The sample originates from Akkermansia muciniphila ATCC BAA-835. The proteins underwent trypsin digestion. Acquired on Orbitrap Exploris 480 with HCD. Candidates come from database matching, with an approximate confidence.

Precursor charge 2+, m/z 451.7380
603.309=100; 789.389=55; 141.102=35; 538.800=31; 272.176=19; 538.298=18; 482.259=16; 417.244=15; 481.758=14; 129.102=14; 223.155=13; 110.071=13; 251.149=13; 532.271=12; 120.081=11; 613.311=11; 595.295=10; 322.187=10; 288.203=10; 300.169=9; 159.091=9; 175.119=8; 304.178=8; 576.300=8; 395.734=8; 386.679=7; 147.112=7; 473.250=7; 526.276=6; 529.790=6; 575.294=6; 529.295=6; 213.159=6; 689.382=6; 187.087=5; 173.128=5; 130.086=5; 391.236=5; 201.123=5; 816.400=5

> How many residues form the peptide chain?
7 amino acid residues.

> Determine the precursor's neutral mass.
901.461 Da = 2 × (m/z − 1.00728).

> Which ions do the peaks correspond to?
m/z 175.119: y1
m/z 288.203: y2
m/z 417.244: y3
m/z 532.271: y4
m/z 603.309: y5
m/z 789.389: y6
m/z 300.169: b2
m/z 272.176: a2
m/z 159.091: Imm-W

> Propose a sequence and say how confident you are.
  IWADELR (prob. 90%)
Another precursor seems to contribute: HIAFGSILGDDRKPFK [z=4] - y1 147.112, b2 251.149, b3 322.187, y3 391.236, b5 526.276, b6 613.311